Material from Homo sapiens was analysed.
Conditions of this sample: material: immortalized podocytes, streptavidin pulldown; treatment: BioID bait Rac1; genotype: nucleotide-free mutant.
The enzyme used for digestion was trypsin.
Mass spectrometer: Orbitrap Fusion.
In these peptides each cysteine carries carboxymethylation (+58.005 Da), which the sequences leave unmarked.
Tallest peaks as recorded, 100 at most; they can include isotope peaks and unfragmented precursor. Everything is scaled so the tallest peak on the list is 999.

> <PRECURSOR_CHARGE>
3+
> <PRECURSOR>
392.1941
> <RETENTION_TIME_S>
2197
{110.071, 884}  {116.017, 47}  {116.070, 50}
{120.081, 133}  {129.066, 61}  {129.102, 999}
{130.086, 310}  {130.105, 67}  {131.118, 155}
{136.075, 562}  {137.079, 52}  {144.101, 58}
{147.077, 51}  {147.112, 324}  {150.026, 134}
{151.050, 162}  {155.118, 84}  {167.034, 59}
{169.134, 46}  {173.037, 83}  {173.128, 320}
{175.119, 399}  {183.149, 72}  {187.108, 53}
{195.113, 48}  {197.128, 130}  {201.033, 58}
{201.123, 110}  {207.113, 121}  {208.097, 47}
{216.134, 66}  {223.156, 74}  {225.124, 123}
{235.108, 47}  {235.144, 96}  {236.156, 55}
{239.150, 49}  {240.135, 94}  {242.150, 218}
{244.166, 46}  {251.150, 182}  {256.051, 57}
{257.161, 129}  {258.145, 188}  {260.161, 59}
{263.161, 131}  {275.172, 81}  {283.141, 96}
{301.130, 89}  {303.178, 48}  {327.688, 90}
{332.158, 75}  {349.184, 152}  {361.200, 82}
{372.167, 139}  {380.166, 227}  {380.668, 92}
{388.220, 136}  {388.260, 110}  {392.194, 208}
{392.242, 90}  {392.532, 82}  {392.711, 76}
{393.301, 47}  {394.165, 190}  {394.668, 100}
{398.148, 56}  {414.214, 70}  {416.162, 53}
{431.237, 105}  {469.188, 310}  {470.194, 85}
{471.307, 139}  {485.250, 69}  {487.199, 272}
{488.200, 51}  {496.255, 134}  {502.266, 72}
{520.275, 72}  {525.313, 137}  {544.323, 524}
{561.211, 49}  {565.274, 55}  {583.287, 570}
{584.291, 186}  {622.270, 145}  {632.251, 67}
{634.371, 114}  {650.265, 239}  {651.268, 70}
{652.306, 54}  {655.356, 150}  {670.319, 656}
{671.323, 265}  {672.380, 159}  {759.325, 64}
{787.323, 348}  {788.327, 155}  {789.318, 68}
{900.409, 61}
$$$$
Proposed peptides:
- CGS(-18.01)KAYHLQK 85%
- none of these 15%
Modified residues: dehydration on S3; Formula: C51H79N15O15S; Monoisotopic mass: 1173.5601 Da; Bonds covered: 6 of 9; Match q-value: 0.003; Protein: Large ribosomal subunit protein eL37 (RPL37, P61927); Protein's organism: Homo sapiens; Order not shown by the fragments: C1-K4
Annotation: imm H at 110.07 | y1-H2O at 129.10 | y1-NH3 at 130.09 | y1-H2O iso1 at 130.11 | imm Y at 136.08 | imm Y iso1 at 137.08 | y1 at 147.11 | b2-H2O at 201.03 | y2-H2O at 257.16 | y2-NH3 at 258.15 | y4++ at 263.16 | y2 at 275.17 | internal AYH at 372.17 | y3 at 388.26 | p+++ at 392.19 | p+++ iso1 at 392.53 | b7++ at 394.17 | b7++ iso1 at 394.67 | b4-H2O at 398.15 | internal YHL at 414.21 | b4 at 416.16 | b5-H2O at 469.19 | b5-H2O iso1 at 470.19 | internal AYHL at 485.25 | b5 at 487.20 | b5 iso1 at 488.20 | y4 at 525.31 | a6 at 622.27 | b6-H2O at 632.25 | b6 at 650.27 | b6 iso1 at 651.27 | a7 at 759.33 | b7 at 787.32 | b7 iso1 at 788.33 | b8 at 900.41